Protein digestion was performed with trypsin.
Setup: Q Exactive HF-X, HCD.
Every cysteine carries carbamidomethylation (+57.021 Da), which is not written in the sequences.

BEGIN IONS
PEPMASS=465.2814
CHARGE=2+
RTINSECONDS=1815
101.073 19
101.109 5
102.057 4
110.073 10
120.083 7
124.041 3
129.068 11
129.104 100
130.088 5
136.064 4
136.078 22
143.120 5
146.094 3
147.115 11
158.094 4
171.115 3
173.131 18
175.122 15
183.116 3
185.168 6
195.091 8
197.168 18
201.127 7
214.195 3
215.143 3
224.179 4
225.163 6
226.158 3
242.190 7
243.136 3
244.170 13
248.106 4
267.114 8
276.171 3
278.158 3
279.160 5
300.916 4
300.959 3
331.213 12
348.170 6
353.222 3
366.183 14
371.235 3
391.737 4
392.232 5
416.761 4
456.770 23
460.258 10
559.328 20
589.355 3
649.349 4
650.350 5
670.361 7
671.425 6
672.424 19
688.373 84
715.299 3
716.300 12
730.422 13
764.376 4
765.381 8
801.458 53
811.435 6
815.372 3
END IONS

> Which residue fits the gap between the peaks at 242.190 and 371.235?
A residue mass of 129.043, that of glutamate (E), matches the observed gap of 129.045.

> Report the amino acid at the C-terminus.
R = arginine.

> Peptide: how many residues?
A total of 8 residues.

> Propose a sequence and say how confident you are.
KIEVEGVR
P(correct): 99%

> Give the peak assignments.
101.109 [a1], 102.057 [immonium E], 158.094 [y1-NH3], 175.122 [y1], 214.195 [a2], 224.179 [b2-H2O], 225.163 [b2-NH3], 242.190 [b2], 331.213 [y3], 353.222 [b3-H2O], 371.235 [b3], 392.232 [y7-H2O 2+], 456.770 [prec-NH3 2+], 460.258 [y4], 559.328 [y5], 670.361 [y6-H2O], 688.373 [y6], 801.458 [y7]

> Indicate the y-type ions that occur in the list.
y1, y3, y4, y5, y6 and y7.

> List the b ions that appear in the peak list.
b2 and b3.